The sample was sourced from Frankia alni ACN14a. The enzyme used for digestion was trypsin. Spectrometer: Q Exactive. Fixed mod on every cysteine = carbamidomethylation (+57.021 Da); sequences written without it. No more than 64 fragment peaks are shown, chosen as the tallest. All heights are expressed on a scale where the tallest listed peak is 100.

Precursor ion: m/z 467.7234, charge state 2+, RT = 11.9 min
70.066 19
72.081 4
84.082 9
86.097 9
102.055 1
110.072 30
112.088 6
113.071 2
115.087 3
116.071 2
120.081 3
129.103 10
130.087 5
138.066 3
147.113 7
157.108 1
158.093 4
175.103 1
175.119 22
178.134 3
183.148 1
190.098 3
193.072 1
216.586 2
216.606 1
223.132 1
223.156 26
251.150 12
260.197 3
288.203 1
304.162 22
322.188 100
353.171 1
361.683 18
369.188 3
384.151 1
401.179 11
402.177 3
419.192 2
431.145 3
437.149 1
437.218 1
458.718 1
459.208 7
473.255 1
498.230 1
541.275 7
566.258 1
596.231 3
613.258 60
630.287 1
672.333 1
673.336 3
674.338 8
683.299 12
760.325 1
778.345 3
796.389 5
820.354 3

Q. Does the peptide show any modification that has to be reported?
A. Modifications to report: none.

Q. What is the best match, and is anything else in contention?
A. PDREDFR
How sure: 0.99
Other possibilities: nothing close

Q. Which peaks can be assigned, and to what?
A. 175.12: y(1) +R | 322.19: y(2) +F | 437.22: y(3) +D | 566.26: y(4) +E | 361.68: y(5)^2+ +R | 369.19: b(3) +PDR | 498.23: b(4) +E | 613.26: b(5) +D | 760.33: b(6) +F | 157.11: y(1)-18 | 158.09: y(1)-17 | 353.17: y(5)-17^2+ | 820.35: y(6)-17 | 596.23: b(5)-17 | 458.72: parent-18^2+ | 459.21: parent-17^2+ | 401.18: internal DRE | 70.07: immonium P | 102.06: immonium E | 112.09: immonium R-17 | 120.08: immonium F

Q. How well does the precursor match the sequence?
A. Computed m/z 467.7225, giving +1.9 ppm error.

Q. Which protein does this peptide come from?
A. Uncharacterized protein (FRAAL6742, Q0RB23), residues 10 to 16.

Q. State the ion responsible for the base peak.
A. m/z 322.188 is assigned as y(2), that is, the last 2 residues (FR), charge 1+.

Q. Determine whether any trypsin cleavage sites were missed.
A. 1 missed: after R3.